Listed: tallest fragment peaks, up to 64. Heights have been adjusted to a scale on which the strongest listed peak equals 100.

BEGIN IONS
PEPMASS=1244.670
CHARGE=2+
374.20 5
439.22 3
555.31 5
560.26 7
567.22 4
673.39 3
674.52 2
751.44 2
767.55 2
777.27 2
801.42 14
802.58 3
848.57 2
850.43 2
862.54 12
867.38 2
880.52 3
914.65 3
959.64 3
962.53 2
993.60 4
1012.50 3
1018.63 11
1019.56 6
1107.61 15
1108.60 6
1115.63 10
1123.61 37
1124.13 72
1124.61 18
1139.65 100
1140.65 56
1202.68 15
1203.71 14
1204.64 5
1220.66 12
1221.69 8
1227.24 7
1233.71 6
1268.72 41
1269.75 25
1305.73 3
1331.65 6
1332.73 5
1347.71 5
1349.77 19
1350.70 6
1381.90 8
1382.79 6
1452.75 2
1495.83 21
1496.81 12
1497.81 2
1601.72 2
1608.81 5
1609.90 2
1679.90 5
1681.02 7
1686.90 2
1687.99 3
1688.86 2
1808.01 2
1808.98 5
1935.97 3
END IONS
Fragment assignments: 374.20 y3 +AQR | 560.26 y4 +W | 673.39 y5 +L | 801.42 y6 +Q | 914.65 y7 +I | 1139.65 y9 +PQ | 1268.72 y10 +E | 1381.90 y11 +L | 1495.83 y12 +N | 1608.81 y13 +L | 1679.90 y14 +A | 1808.01 y15 +Q | 1935.97 y16 +Q | 1123.61 y20 2+ | 880.52 b9 | 993.60 b10 +L | 1107.61 b11 +N | 1220.66 b12 +L | 1349.77 b13 +E | 1687.99 b16 +PQI | 959.64 y16-H2O 2+ | 862.54 b9-H2O | 1202.68 b12-H2O | 1331.65 b13-H2O | 802.58 y6 M+1 | 1108.60 b11 M+1 | 1140.65 y9 M+1 | 1203.71 b12-H2O M+1 | 1221.69 b12 M+1 | 1269.75 y10 M+1 | 1350.70 b13 M+1 | 1382.79 y11 M+1 | 1496.81 y12 M+1 | 1609.90 y13 M+1 | 1688.86 b16 M+1
Suggested sequence: ELPGGVQQALNLEPQIQLWAQR
Confidence: 99%
Other contenders: -
Mods: none
Chemical formula: C111H178N32O33
Monoisotopic mass: 2487.3234 Da

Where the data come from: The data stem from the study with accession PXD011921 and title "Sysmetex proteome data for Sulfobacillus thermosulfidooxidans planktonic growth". Acetone-precipitated cell pellets dissolved in urea/thiourea, reduced (DTT), alkylated (iodoacetamide), digested with Lys-C then trypsin, STAGE tips; nanoACQUITY UPLC HSS T3 column, 180 min gradient, LTQ Orbitrap Elite positive mode, CID ion trap MS/MS. Sample details: organism: Sulfobacillus thermosulfidooxidans; strain: DSM 9293; genome: GCF_900176145.1; material: planktonic cells. Enzyme: trypsin. Acquisition instrument: LTQ Orbitrap Elite. MS2 resolution: low (0.5 m/z tolerance).